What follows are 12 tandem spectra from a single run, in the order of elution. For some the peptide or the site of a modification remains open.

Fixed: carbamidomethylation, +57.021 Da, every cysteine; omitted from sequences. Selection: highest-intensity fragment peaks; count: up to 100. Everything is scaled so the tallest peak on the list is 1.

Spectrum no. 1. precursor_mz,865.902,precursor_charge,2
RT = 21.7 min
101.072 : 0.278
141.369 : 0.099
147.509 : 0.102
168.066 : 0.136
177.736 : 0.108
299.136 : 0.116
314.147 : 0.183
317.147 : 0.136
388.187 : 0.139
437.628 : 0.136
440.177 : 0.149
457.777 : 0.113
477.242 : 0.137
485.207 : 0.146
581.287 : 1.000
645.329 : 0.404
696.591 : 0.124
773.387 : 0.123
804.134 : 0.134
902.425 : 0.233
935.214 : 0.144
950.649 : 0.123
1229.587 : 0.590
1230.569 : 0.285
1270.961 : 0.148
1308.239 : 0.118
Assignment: TSQANPTEEQPAGSASR
Estimated probability: 90%
Residues the ladder does not order: T1-Q3, P6-E8, P11-A12, G13-R17
Assigned peaks: 477.24: y5; 645.33: y7; 773.39: y8; 902.43: y9; 1229.59: y12; 317.15: b3; 388.19: b4; 299.14: b3-H2O; 485.21: b5-NH3; 314.15: internal-QAN; 101.07: Q immonium

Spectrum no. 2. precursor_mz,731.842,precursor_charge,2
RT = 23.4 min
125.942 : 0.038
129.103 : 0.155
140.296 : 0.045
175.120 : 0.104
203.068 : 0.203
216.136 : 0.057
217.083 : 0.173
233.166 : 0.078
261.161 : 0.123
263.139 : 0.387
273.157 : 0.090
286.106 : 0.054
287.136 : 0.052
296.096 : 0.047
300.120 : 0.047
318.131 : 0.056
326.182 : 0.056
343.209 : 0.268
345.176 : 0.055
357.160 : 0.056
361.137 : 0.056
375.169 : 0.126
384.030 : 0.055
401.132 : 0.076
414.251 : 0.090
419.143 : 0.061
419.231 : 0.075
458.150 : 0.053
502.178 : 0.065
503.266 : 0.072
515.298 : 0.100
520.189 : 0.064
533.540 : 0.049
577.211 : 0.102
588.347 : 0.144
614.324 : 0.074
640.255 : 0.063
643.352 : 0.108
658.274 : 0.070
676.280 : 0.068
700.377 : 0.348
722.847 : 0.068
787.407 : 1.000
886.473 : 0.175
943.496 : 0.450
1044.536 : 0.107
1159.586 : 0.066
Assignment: SDTDTGVSGGATAPAR
Estimated probability: 99%
Residues the ladder does not order: S1-D2, G10-A11, P14-A15
Assigned peaks: 175.12: y1; 343.21: y3; 414.25: y4; 515.30: y5; 643.35: y7; 700.38: y8; 787.41: y9; 886.47: y10; 943.50: y11; 1044.54: y12; 1159.59: y13; 203.07: b2; 419.14: b4; 520.19: b5; 577.21: b6; 676.28: b7; 326.18: y3-NH3; 286.11: b3-H2O; 401.13: b4-H2O; 502.18: b5-H2O; 658.27: b7-H2O; 722.85: p-H2O^2+; 217.08: internal-DT; 287.14: internal-GGAT; 300.12: internal-TDT-H2O; 318.13: internal-TDT; 345.18: internal-TGVS

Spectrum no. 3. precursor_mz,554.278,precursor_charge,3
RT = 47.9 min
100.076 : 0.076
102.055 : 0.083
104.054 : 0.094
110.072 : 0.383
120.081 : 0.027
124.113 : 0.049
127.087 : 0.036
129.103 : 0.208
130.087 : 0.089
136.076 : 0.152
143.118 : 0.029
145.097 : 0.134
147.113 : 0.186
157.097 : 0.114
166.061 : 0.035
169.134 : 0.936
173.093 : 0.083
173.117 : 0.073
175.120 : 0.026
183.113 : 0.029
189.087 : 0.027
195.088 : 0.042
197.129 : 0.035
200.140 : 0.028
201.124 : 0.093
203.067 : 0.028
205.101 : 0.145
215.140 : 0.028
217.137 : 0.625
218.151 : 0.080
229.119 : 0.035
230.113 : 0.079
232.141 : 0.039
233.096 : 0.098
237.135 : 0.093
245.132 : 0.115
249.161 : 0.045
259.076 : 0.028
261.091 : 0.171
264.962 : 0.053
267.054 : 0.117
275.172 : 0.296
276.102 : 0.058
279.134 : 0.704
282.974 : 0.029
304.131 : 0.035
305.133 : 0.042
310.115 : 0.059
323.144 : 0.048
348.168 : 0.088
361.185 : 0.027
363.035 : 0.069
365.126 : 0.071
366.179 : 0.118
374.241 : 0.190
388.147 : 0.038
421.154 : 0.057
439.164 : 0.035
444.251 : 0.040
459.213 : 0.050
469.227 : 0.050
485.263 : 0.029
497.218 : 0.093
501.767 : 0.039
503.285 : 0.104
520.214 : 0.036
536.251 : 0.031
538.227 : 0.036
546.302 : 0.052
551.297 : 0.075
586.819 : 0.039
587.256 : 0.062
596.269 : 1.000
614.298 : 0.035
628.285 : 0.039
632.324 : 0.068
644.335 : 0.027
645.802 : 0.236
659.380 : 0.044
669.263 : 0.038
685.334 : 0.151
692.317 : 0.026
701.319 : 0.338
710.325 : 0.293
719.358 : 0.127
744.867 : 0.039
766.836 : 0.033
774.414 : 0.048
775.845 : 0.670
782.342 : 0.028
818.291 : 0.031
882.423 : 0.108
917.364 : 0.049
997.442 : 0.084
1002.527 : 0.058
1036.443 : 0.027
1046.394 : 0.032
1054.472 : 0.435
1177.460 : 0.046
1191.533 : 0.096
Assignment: ATSDNAVDIDLGKEGR
Estimated probability: 90%
Residues the ladder does not order: A1-T2, S3-N5, G12-K13
Assigned peaks: 175.12: y1; 232.14: y2; 361.19: y3; 546.30: y5; 659.38: y6; 774.41: y7; 444.25: y8^2+; 1002.53: y9; 501.77: y9^2+; 551.30: y10^2+; 586.82: y11^2+; 744.87: y14^2+; 173.09: b2; 145.10: a2; 102.06: E immonium
Looks chimeric with: LMEVHGDYSEEVGAK [z=3] - 147.11: y1; 218.15: y2; 245.13: b2; 275.17: y3; 374.24: y4; 503.29: y5; 632.32: y6; 719.36: y7; 882.42: y8; 1054.47: y10; 1191.53: y11

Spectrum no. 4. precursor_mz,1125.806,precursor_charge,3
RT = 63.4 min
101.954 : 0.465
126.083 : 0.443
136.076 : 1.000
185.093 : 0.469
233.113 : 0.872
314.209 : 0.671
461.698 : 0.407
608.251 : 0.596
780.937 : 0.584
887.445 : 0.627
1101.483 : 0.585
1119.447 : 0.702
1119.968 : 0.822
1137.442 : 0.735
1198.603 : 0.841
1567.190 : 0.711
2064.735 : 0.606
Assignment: MYQGGAGGAEGSAPSYSGGDDDM(ox)PSGAGPKIEEVD
Estimated probability: 60%
Assigned peaks: 233.11: y2; 1198.60: y12; 1119.97: y22^2+; 608.25: b6; 1137.44: b13; 1119.45: b13-H2O; 185.09: internal-PS; 136.08: Y immonium

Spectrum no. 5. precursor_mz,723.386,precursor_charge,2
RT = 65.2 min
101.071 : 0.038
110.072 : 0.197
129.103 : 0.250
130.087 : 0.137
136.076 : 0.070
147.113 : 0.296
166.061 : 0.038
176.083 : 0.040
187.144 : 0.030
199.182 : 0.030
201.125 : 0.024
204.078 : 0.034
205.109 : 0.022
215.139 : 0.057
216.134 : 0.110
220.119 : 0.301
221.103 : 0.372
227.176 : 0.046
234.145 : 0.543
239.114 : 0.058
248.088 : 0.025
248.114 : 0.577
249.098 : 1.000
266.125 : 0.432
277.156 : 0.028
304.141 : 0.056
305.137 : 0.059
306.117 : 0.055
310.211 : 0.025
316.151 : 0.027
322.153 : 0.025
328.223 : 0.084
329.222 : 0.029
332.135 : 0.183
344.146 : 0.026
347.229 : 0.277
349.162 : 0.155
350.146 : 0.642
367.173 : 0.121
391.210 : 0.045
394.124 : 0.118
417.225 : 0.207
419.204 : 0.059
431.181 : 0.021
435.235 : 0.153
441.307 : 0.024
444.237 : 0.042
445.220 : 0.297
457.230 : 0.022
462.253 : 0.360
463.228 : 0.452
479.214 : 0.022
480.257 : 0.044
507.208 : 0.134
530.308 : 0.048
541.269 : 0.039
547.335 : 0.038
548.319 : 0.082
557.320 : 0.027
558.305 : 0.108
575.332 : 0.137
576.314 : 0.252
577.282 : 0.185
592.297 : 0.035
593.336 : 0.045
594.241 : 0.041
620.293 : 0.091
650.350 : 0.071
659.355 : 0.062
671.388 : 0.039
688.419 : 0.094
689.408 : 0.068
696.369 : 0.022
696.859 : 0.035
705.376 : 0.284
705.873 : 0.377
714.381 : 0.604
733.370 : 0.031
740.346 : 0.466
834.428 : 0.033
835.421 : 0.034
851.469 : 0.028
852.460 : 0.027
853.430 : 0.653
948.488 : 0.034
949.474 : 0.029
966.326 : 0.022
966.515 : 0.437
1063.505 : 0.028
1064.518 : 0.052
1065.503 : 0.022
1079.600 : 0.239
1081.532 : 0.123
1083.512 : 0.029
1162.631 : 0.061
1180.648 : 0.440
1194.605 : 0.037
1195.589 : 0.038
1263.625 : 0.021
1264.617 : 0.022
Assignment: QHTLIIYDDLSK
Estimated probability: 99%
Residues the ladder does not order: none
Assigned peaks: 147.11: y1; 234.15: y2; 347.23: y3; 462.25: y4; 577.28: y5; 740.35: y6; 853.43: y7; 966.52: y8; 1079.60: y9; 1180.65: y10; 659.36: y11^2+; 266.13: b2; 367.17: b3; 480.26: b4; 593.34: b5; 129.10: y1-H2O; 130.09: y1-NH3; 216.13: y2-H2O; 329.22: y3-H2O; 835.42: y7-H2O; 1162.63: y10-H2O; 650.35: y11-H2O^2+; 248.11: b2-H2O; 249.10: b2-NH3; 349.16: b3-H2O; 350.15: b3-NH3; 463.23: b4-NH3; 575.33: b5-H2O; 576.31: b5-NH3; 688.42: b6-H2O; 852.46: b7-NH3; 1081.53: b9-H2O; 541.27: b9-H2O^2+; 1194.61: b10-H2O; 1195.59: b10-NH3; 101.07: a1; 714.38: p-H2O^2+; 187.14: internal-TL-CO; 199.18: internal-LI-CO; 201.13: internal-LS; 215.14: internal-TL; 221.10: internal-HT-H2O; 227.18: internal-LI; 239.11: internal-HT; 277.16: internal-IY; 310.21: internal-TLI-H2O; 316.15: internal-DLS; 328.22: internal-TLI; 344.15: internal-DDL; 394.12: internal-YDD; 431.18: internal-DDLS; 441.31: internal-TLII; 507.21: internal-IYDD; 110.07: H immonium; 136.08: Y immonium

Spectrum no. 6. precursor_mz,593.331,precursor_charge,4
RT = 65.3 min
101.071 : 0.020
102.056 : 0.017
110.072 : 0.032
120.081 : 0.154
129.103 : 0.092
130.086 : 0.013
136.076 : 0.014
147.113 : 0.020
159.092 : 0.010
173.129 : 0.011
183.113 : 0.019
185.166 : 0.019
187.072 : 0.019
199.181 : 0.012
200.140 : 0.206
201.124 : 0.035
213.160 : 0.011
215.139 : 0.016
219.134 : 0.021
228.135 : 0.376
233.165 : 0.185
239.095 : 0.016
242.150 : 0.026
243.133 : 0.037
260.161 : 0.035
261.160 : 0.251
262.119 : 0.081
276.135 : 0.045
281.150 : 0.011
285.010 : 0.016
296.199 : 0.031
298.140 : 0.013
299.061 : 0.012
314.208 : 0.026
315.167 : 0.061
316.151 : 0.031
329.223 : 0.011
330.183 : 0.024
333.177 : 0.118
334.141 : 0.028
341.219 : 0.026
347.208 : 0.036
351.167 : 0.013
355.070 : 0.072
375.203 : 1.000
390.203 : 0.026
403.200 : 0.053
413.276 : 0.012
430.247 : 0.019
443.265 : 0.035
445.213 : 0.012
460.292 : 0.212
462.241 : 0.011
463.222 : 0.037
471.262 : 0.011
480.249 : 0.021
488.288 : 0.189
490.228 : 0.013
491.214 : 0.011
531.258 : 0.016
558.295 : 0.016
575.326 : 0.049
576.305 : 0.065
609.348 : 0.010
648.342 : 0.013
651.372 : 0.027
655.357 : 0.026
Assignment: KPSSMPIEAKPTIVVHPQPWK
Estimated probability: 90%
Residues the ladder does not order: K1-M5, P6-K10, P11-H16, P17-Q18, P19-W20
Assigned peaks: 147.11: y1; 430.25: y3; 655.36: y5; 651.37: y11^2+; 531.26: b5; 129.10: y1-H2O; 130.09: y1-NH3; 462.24: b9-H2O^2+; 101.07: Q immonium; 102.06: E immonium; 110.07: H immonium; 159.09: W immonium

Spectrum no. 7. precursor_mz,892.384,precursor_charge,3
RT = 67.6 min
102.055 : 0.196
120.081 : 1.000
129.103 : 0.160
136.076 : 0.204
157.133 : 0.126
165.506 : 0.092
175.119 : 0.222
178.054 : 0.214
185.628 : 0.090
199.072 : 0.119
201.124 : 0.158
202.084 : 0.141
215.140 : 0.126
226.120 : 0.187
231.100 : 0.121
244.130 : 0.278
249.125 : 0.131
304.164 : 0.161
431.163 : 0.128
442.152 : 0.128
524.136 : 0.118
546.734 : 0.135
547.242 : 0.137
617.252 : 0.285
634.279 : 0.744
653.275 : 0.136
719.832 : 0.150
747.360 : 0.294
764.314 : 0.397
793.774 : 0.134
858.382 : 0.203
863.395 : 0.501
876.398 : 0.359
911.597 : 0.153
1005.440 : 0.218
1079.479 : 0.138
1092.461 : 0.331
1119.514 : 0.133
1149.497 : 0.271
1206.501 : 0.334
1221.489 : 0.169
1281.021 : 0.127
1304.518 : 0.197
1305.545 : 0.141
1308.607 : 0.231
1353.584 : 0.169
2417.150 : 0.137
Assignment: REDTDFVNDETFGGSEEISNEER
Estimated probability: 99%
Residues the ladder does not order: R1-D5, N8-D9, G14-S15, N20-E21
Assigned peaks: 175.12: y1; 304.16: y2; 547.24: y4; 634.28: y5; 747.36: y6; 876.40: y7; 1005.44: y8; 1149.50: y10; 1206.50: y11; 1353.58: y12; 617.25: b5; 764.31: b6; 863.40: b7; 1092.46: b9; 546.73: b9^2+; 1221.49: b10; 858.38: y7-H2O; 1304.52: b11-H2O; 1305.55: b11-NH3; 653.28: b11-NH3^2+; 201.12: internal-IS; 102.06: E immonium; 120.08: F immonium

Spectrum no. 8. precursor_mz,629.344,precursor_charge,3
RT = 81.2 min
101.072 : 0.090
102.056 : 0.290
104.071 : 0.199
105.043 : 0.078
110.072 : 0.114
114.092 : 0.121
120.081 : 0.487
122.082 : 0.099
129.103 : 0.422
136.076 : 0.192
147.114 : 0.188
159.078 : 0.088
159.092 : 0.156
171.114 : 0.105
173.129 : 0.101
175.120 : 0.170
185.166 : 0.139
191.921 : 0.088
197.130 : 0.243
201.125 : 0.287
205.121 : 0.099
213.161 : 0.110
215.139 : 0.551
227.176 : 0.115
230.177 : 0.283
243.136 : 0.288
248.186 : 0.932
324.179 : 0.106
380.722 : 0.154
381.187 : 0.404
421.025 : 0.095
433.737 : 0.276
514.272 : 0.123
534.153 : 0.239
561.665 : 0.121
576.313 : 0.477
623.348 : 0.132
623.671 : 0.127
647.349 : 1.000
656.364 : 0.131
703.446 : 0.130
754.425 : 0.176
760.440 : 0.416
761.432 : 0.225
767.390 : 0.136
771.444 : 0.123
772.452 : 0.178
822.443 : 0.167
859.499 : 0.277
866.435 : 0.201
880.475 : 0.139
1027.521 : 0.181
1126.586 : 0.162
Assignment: ELEGKDILEVLASGREK
Estimated probability: 85%
Also possible: ELEGKDILEVIASGREK - 5%
Residues the ladder does not order: E1-L2, E3-E9, S13-E16
Assigned peaks (top candidate): 147.11: y1; 576.31: y5; 647.35: y6; 324.18: y6^2+; 760.44: y7; 380.72: y7^2+; 859.50: y8; 822.44: y15^2+; 243.14: b2; 1027.52: b9; 514.27: b9^2+; 1126.59: b10; 129.10: y1-H2O; 656.36: y12-H2O^2+; 767.39: b7-H2O; 880.48: b8-H2O; 102.06: a1; 215.14: a2; 623.35: p-H2O^3+; 623.67: p-NH3^3+; 159.08: internal-AS; 185.17: internal-VL-CO; 213.16: internal-VL; 227.18: internal-IL

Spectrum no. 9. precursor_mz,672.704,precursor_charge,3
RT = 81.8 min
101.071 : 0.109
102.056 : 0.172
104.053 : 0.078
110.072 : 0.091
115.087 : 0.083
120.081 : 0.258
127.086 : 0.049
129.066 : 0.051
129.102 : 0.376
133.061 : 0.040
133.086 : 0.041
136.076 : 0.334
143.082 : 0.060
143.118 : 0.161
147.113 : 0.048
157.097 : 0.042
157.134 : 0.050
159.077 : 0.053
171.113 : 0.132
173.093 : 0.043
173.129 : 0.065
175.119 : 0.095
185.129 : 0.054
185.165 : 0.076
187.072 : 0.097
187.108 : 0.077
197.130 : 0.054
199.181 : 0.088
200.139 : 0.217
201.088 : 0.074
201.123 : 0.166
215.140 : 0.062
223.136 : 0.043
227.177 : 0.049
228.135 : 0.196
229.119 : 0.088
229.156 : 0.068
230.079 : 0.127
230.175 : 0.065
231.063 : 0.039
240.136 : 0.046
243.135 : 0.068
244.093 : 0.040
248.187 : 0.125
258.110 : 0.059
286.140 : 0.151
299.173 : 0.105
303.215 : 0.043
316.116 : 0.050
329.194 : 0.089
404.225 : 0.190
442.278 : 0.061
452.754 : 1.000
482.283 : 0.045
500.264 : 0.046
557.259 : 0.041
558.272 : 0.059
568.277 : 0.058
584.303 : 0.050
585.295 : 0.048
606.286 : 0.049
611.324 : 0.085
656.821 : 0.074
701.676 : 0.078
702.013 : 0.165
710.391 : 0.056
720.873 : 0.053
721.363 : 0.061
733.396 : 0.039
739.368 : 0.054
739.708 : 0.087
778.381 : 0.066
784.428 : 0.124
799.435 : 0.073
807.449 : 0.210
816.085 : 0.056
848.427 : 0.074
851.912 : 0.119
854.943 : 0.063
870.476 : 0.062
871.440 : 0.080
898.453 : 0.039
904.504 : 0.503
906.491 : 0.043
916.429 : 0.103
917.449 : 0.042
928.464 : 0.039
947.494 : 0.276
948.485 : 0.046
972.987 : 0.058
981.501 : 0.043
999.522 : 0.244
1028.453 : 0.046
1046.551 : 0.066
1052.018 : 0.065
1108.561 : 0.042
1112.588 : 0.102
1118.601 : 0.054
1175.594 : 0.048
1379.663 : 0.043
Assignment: KSPMELIAEIPPVEVHAR
Estimated probability: 99%
Residues the ladder does not order: K1-P3, M4-I7, V15-A17
Assigned peaks: 175.12: y1; 482.28: y4; 611.32: y5; 710.39: y6; 807.45: y7; 404.23: y7^2+; 904.50: y8; 452.75: y8^2+; 157.10: b3^2+; 799.44: b7; 870.48: b8; 999.52: b9; 500.26: b9^2+; 1112.59: b10; 981.50: b9-H2O; 102.06: E immonium; 104.05: M immonium; 110.07: H immonium

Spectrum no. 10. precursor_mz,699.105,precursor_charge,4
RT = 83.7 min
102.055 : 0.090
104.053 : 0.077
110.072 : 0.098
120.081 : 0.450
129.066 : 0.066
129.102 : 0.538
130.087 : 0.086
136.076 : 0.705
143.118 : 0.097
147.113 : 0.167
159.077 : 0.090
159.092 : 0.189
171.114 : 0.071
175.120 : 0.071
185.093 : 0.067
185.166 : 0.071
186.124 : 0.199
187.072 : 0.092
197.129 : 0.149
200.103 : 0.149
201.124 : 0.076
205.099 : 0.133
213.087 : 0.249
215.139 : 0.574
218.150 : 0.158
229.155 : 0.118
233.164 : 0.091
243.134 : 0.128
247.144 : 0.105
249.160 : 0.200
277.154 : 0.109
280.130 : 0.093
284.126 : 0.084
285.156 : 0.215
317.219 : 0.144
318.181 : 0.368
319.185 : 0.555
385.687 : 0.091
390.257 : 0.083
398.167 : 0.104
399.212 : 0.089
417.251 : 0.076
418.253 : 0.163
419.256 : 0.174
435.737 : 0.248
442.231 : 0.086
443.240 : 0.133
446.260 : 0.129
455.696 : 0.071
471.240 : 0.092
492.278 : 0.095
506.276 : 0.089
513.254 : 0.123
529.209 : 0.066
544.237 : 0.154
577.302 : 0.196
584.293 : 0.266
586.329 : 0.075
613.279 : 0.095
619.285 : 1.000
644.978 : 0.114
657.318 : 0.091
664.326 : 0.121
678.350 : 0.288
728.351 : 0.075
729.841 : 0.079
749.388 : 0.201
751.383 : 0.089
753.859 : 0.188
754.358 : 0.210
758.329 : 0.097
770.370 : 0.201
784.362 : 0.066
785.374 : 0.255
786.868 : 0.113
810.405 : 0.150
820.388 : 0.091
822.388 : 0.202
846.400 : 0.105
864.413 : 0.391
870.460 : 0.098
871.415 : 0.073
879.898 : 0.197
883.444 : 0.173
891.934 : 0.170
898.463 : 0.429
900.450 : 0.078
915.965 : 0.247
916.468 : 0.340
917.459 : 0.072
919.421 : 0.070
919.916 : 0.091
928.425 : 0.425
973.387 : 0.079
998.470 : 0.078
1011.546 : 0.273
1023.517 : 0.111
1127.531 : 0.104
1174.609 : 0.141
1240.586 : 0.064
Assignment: FLCHGLGLLYLGKQDDVDATMEVAK
Estimated probability: 99%
Residues the ladder does not order: F1-L6, G12-D16
Assigned peaks: 147.11: y1; 218.15: y2; 317.22: y3; 446.26: y4; 577.30: y5; 678.35: y6; 749.39: y7; 864.41: y8; 753.86: y14^2+; 810.41: y15^2+; 891.93: y16^2+; 728.35: b6; 785.37: b7; 898.46: b8; 1011.55: b9; 506.28: b9^2+; 1174.61: b10; 915.97: b16^2+; 129.10: y1-H2O; 130.09: y1-NH3; 201.12: y2-NH3; 846.40: y8-H2O; 233.16: a2; 102.06: E immonium; 104.05: M immonium; 110.07: H immonium; 120.08: F immonium; 136.08: Y immonium; 754.36: y14^2+ iso1; 916.47: b16^2+ iso1

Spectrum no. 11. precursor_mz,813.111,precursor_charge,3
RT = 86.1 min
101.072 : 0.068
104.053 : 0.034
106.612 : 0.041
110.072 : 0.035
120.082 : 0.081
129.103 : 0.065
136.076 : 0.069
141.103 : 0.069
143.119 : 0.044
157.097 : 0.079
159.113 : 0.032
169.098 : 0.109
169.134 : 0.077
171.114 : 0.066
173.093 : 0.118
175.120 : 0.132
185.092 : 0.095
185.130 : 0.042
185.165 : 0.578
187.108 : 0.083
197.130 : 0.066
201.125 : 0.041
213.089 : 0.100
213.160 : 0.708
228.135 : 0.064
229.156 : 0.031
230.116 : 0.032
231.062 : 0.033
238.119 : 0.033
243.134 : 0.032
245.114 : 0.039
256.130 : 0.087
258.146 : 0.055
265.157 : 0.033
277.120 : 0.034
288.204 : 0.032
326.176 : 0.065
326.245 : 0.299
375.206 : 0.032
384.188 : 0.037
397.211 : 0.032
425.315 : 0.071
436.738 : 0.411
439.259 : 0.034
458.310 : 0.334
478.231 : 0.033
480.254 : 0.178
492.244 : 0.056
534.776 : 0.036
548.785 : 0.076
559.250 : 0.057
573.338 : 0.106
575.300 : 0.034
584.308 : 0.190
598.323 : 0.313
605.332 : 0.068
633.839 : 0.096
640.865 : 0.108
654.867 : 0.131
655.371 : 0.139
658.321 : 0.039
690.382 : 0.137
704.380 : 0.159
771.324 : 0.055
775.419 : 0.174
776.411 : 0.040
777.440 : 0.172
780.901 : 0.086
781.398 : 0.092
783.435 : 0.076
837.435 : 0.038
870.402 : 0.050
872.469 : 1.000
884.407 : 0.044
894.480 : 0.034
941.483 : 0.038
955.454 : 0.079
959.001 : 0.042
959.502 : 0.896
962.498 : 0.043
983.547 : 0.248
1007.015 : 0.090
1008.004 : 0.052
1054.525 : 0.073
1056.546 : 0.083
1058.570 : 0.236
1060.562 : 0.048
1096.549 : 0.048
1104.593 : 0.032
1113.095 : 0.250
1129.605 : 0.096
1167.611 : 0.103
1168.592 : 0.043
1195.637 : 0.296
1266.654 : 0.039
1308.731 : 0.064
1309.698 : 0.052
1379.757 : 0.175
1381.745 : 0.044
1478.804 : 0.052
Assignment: IVLVSAREDPDLAVSPAMDGLLR
Estimated probability: 99%
Residues the ladder does not order: I1-V2, S5-D9, P10-D11, G20-L21
Assigned peaks: 175.12: y1; 288.20: y2; 458.31: y4; 573.34: y5; 704.38: y6; 775.42: y7; 872.47: y8; 436.74: y8^2+; 959.50: y9; 480.25: y9^2+; 1058.57: y10; 1129.61: y11; 1007.02: y19^2+; 1056.55: y20^2+; 1113.10: y21^2+; 213.16: b2; 326.25: b3; 425.32: b4; 983.55: b9; 1195.64: b11; 598.32: b11^2+; 1308.73: b12; 654.87: b12^2+; 1379.76: b13; 690.38: b13^2+; 783.44: b15^2+; 941.48: y9-H2O; 185.17: a2; 141.10: internal-PA-CO; 143.12: internal-AV-CO; 157.10: internal-SP-CO; 159.11: internal-VS-CO; 169.10: internal-PA; 171.11: internal-AV; 185.09: internal-SP; 185.13: internal-LA; 187.11: internal-VS; 213.09: internal-DP; 238.12: internal-SPA-H2O; 256.13: internal-SPA; 258.15: internal-VSA; 397.21: internal-PDLA; 104.05: M immonium; 655.37: b12^2+ iso1

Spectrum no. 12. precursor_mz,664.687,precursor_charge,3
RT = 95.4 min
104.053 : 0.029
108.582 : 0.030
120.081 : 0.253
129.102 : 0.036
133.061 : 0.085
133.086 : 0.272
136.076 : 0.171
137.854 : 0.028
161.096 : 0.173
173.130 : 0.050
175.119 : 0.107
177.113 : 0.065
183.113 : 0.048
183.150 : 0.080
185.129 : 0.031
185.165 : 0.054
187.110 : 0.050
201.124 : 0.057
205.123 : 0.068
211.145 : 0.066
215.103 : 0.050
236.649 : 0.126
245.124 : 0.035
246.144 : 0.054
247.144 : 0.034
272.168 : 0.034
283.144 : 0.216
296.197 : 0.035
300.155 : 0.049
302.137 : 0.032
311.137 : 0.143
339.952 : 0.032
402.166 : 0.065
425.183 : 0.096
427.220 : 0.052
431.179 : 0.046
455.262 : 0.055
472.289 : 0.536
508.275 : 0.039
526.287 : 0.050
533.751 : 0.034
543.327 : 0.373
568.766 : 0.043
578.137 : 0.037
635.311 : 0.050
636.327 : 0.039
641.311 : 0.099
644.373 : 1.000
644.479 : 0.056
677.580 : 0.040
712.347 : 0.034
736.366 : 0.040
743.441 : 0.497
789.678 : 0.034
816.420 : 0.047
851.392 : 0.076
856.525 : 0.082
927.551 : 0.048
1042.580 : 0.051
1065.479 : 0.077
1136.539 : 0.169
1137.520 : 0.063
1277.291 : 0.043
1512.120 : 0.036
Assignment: FYNPLTDVDALVTAPISR
Estimated probability: 99%
Residues the ladder does not order: F1-Y2, P4-L5, P15-S17
Assigned peaks: 175.12: y1; 472.29: y4; 236.65: y4^2+; 543.33: y5; 272.17: y5^2+; 644.37: y6; 743.44: y7; 856.53: y8; 927.55: y9; 1042.58: y10; 311.14: b2; 425.18: b3; 635.31: b5; 736.37: b6; 851.39: b7; 1065.48: b9; 1136.54: b10; 245.12: y2-NH3; 455.26: y4-NH3; 283.14: a2; 173.13: internal-VT-CO; 183.11: internal-VT-H2O; 183.15: internal-PL-CO; 185.13: internal-AL; 201.12: internal-VT; 211.15: internal-PL; 215.10: internal-DV; 300.16: internal-DAL; 427.22: internal-PLTD; 431.18: internal-TDVD; 526.29: internal-PLTDV; 641.31: internal-PLTDVD; 120.08: F immonium; 136.08: Y immonium

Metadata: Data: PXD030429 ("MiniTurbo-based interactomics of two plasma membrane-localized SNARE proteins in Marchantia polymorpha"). This one is from Marchantia polymorpha. The protein sample was treated with trypsin for digestion. The spectra come from Q Exactive, and fragmentation was by HCD.